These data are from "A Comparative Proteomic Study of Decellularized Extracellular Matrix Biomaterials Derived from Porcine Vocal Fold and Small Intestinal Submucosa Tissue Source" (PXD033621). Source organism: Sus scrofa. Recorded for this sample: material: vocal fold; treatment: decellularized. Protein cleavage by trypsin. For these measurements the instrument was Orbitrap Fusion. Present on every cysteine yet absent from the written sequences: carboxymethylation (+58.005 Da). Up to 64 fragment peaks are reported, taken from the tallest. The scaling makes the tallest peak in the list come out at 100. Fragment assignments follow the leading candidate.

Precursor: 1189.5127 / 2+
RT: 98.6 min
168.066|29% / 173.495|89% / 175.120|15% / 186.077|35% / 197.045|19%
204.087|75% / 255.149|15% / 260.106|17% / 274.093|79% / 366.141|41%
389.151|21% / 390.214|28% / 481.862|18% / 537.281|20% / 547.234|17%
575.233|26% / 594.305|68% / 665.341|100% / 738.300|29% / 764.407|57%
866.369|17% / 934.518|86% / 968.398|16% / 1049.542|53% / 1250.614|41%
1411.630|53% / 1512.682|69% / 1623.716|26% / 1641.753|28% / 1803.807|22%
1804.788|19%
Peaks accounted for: y1 175.120; b3 260.106; b4 389.151; y3 390.214; y4 537.281; a5 547.234; b5 575.233; y5 594.305; y6 665.341; b6 738.300; y7 764.407; b7 866.369; y9 934.518; y10 1049.542; y12 1250.614; y13 1411.630; y14 1512.682; y15-NH3 1623.716; y16 1803.807
Hits:
1) AGMEWYQTCSNN[Deamidated]GLVAGFQSR	99%
Chemical formula: C101H148N28O35S2; Error: +0.2 ppm; Share of listed intensity explained: 62%; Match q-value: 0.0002; Observed mass: 2377.011 Da; Order not shown by the fragments: A1-M3, S10-N11, G13-L14, Q19-S20